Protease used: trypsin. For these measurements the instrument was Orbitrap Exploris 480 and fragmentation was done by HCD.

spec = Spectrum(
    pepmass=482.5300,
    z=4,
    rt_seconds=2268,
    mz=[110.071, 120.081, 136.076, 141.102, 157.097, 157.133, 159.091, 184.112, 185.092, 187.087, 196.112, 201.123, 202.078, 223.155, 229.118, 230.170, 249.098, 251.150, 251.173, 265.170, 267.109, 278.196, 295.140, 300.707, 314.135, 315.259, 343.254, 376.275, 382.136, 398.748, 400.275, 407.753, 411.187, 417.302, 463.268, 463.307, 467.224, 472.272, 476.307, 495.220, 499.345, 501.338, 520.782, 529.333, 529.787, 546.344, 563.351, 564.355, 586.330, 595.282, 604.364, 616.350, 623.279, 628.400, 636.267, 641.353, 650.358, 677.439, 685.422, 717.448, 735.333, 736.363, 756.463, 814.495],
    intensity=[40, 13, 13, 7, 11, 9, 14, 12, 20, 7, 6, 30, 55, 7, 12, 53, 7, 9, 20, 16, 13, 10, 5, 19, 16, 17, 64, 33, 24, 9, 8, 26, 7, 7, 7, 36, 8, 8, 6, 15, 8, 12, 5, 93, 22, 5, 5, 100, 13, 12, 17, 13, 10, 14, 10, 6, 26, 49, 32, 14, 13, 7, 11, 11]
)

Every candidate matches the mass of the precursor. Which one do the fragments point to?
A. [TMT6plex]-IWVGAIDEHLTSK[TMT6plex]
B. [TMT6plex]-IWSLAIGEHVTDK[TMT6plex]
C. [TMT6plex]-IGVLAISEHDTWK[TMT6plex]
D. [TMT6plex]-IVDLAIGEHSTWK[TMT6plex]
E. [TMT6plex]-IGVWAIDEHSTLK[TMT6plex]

A, peptide [TMT6plex]-IWVGAIDEHLTSK[TMT6plex]. Matched b and y fragment ions: 15 for A, 3 for B, 4 for C, 2 for D and 12 for E.

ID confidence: 0.99
Matched peaks: y3 at 564.355, b2 at 529.333, b1 at 343.254, tag ion at 230.170, y4 at 677.439, imm. H at 110.071, y2 at 463.307, y1 at 376.275, b4 at 685.422, int(ID-CO) at 201.123, y10 2+ at 650.358, y5 2+ at 407.753, int(DEH) at 382.136, y7 2+ at 529.787, a1 at 315.259, int(IDEH) at 495.220, b3 at 628.400, imm. W at 159.091, y8 2+ at 586.330, int(EH) at 267.109, int(ID) at 229.118, a2 at 501.338, y5 at 814.495, b5 at 756.463, int(VG) at 157.097, y5-H2O 2+ at 398.748, int(HL) at 251.150, y6 2+ at 472.272, int(EH-H2O) at 249.098, y6-H2O 2+ at 463.268, y2-H2O 2+ at 223.155, y10-H2O 2+ at 641.353, y7-H2O 2+ at 520.782, y3-H2O at 546.344